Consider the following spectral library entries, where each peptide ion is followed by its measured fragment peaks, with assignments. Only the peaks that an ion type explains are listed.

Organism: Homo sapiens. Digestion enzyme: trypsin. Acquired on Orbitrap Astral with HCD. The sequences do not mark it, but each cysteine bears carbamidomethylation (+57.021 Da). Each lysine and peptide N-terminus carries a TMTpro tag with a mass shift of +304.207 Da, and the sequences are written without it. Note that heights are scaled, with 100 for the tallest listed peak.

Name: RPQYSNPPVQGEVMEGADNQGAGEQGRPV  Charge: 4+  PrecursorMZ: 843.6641
187.070 6 int. GE
215.138 10 y2
243.109 6 int. NQ
261.089 7 int. ME
294.180 5 int. PPV
422.239 5 int. PPVQ
517.270 5 b6-NH3(2+)
525.784 39 b6(2+)
556.319 16 y5
574.318 9 b7(2+)
672.375 14 b9(2+)
736.398 20 b10(2+)
764.916 18 b11(2+)
813.420 14 y8
820.418 6 b12-H2O(2+)
829.433 100 b12(2+)
870.439 26 y9
878.967 54 b13(2+)
1037.515 5 b16(2+)
1187.566 5 b19(2+)
1227.569 8 y12
1343.745 6 b9
1355.623 8 y14
Confidence in the match: 98%

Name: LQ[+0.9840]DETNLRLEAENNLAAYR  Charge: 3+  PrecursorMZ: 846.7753
175.119 47 y1
413.214 21 int. NNLA
429.174 23 int. AENN
547.341 16 b2
690.350 18 y6-NH3
759.412 15 b10(2+)
804.399 20 y7-NH3
840.770 42 p-H2O(3+)
874.464 63 y15(2+)
916.481 26 b13(2+)
938.975 100 y16(2+)
950.463 25 y8
973.490 71 b14(2+)
996.486 60 y17(2+)
1021.507 49 y9
1061.018 21 y18(2+)
1150.549 22 y10
1263.629 21 y11
Confidence in the match: 98%

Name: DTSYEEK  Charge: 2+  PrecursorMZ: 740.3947
305.216 46 cleaved tag
420.242 100 b1
451.323 74 y1
521.292 21 b2
580.326 18 a3
580.369 17 y2
731.883 60 p-NH3(2+)
743.389 24 a4
771.392 20 b4
872.462 30 y4
900.417 89 b5
Confidence in the match: 98%